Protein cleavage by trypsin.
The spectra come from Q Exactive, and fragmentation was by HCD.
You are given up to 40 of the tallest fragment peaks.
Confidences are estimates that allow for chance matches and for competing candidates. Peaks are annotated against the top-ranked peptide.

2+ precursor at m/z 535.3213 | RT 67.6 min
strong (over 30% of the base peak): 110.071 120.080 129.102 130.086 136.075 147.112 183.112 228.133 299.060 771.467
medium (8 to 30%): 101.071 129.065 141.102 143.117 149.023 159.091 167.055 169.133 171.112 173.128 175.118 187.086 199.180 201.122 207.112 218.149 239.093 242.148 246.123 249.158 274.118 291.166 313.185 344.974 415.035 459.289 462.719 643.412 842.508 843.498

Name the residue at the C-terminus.
K, that is, lysine.

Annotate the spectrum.
a2 (101.071), b2 (129.065), y1-H2O (129.102), y1-NH3 (130.086), y1 (147.112), y2-NH3 (201.122), y2 (218.149), b3 (228.133), internal AVA (242.148), internal GAAL (313.185), y5 (459.289), y7 (643.412), y9 (771.467), y10 (842.508)

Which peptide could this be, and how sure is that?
{"GAVAGAALGALAK": "high, 99%"}